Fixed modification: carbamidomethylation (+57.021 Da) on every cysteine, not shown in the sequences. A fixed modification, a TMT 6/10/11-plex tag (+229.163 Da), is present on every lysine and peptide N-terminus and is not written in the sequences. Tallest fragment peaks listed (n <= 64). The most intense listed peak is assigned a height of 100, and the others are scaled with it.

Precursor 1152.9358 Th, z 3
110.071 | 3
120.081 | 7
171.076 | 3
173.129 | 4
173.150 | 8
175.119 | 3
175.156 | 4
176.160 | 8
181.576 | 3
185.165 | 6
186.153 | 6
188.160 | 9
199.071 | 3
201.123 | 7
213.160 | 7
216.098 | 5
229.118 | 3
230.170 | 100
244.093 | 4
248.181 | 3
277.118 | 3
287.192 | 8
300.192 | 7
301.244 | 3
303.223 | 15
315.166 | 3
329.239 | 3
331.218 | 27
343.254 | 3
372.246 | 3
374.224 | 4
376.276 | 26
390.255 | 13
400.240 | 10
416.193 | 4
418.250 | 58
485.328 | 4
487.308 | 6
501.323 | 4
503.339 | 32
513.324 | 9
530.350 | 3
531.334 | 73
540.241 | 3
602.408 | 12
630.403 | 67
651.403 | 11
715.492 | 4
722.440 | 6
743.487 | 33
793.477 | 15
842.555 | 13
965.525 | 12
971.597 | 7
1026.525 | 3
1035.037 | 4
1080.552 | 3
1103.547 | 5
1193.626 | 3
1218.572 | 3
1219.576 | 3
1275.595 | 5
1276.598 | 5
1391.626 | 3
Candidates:
1. TSLVIVESTDDQSQVFERLDGDAAFQK [99%]
Monoisotopic mass: 3455.7826 Da; Bond coverage: 14 of 26; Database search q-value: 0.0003; From protein: Ankyrin-2 (Ank2, Q8C8R3); Residues: 3785-3811; Organism: Mus musculus; Order not fixed by the main ion series: S8-R18, G21-D22, F25-Q26
Ions assigned:
mz,ion
376.276,y1
651.403,y3
722.440,y4
793.477,y5
965.525,y7
1080.552,y8
1193.626,y9
331.218,b1
418.250,b2
531.334,b3
630.403,b4
743.487,b5
842.555,b6
971.597,b7
487.308,y2-NH3
400.240,b2-H2O
513.324,b3-H2O
303.223,a1
390.255,a2
503.339,a3
602.408,a4
715.492,a5
173.129,int. SL-CO
185.165,int. LV-CO
201.123,int. SL
213.160,int. LV
216.098,int. QS
229.118,int. VE
244.093,int. DQ
277.118,int. FE
300.192,int. SLV
315.166,int. SQV
120.081,immonium F
230.170,cleaved tag

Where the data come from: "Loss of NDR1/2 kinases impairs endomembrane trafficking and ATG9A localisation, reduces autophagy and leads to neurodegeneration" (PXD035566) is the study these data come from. Organism of origin: Mus musculus. Sample conditions: strain: C57BL/6J background; material: hippocampus; time: postnatal day 20; extract: total proteome (phospho-enrichment flow-through), high-pH reversed-phase fraction; tmt mix: 5 control and 5 Ndr1/2 double knockout hippocampi; fraction: high-pH fraction 4. Protease for the digest: trypsin. The mass spectrometer used was Orbitrap Eclipse, with HCD as the fragmentation method.